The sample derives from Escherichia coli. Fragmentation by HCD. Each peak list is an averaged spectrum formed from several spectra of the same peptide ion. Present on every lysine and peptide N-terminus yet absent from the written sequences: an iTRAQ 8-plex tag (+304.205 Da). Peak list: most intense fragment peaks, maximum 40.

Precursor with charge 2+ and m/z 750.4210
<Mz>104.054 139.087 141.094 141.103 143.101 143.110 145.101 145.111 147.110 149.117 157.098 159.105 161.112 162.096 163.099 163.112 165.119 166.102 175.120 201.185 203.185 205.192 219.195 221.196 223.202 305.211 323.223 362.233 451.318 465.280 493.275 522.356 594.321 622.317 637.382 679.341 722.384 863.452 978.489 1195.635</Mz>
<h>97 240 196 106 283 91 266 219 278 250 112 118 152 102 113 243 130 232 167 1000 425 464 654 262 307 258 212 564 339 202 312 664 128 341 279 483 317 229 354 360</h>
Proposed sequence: GMEGAIN[+0.9840]AK
Certainty: firm, 99%
Chemical formula: C50[13C]14H110N16[15N]2O20S; Calculated monoisotopic mass: 1498.8275 Da; Matched intensity: 37%; From protein: Isocitrate dehydrogenase [NADP] (icd, P08200); Position in protein: 379-387; Protein's organism: Escherichia coli; Residues whose order the peaks leave open: A5-I6
Ion assignments: 451.32 -> y1, 522.36 -> y2, 637.38 -> y3, 362.23 -> b1, 493.28 -> b2, 622.32 -> b3, 679.34 -> b4, 863.45 -> b6, 978.49 -> b7, 465.28 -> a2, 594.32 -> a3, 104.05 -> Imm-M, 305.21 -> cleaved tag